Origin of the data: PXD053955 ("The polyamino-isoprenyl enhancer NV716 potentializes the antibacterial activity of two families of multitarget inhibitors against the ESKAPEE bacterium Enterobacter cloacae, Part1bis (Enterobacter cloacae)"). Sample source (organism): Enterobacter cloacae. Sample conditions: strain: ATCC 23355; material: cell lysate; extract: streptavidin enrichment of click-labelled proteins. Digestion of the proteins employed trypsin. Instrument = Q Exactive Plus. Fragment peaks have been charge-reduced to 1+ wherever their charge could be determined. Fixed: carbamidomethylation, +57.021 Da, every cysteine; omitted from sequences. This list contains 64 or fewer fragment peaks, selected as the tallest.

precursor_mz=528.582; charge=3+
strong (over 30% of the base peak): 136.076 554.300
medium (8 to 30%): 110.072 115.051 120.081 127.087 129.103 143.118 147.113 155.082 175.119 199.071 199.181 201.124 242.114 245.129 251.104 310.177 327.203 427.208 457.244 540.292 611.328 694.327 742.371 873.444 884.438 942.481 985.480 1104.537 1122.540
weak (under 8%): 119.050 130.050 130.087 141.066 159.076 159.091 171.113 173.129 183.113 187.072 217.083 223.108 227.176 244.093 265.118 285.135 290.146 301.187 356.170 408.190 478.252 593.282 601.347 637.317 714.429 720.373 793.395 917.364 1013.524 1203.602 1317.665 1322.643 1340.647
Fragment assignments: immonium Y (136.076); y4 (554.300); immonium H (110.072); y2 (310.177); y1-H2O (129.103); immonium F (120.081); y8 (985.480); b2 (115.051); y9 (1122.540); y1 (147.113); y9-H2O (1104.537); int PF (245.129); y7 (884.438); y3 (457.244); b3 (244.093); y11 (1340.647); y11-H2O (1322.643); y1-NH3 (130.087); int TG-H2O (141.066); int TG (159.076); int PFY (408.190); b9 (917.364); int GE (187.072); int FH (285.135); int AFH (356.170)
Top candidate: GGEAFHTGCIPFYK (0.99)
Modifications: only the fixed ones | Molecular formula: C73H102N18O20S | Intensity explained: 55% | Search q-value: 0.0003 | Order not fixed by the main ion series: A4-F5, G8-C9